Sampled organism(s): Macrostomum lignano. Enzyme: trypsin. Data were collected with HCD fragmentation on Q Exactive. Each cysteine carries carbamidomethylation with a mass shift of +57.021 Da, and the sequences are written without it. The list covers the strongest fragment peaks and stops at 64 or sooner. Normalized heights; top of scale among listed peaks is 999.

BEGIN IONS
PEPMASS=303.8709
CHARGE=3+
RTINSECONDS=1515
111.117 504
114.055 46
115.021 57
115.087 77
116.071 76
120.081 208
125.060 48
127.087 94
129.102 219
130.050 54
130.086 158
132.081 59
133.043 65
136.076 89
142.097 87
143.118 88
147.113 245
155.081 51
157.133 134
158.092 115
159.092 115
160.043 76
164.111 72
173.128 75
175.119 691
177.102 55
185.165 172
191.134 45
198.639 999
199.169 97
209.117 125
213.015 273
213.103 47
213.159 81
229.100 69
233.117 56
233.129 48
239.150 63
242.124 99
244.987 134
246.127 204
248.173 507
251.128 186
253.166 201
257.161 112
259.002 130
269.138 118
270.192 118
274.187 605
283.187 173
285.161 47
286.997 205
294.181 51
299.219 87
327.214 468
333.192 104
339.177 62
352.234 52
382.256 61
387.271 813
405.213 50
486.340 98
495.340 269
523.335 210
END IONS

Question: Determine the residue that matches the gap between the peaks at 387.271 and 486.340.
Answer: The peaks are 99.069 apart, matching valine (V) with residue mass 99.068.

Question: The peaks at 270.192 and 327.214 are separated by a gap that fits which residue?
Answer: Gap of 57.022 observed, consistent with residue mass 57.021 for glycine (G).

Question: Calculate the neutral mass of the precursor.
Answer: First m/z − 1.00728, then × 3: 908.591 Da.

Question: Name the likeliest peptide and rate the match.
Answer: LRGPVLVR (confidence 99%)

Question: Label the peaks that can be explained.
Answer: 175.119 y1; 274.187 y2; 387.271 y3; 486.340 y4; 270.192 b2; 327.214 b3; 164.111 b3^2; 523.335 b5; 158.092 y1-NH3; 257.161 y2-NH3; 253.166 b2-NH3; 127.087 b2-NH3^2; 299.219 a3; 495.340 a5

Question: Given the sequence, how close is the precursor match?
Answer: The deviation from the calculated m/z of 303.8713 is -1.2 ppm.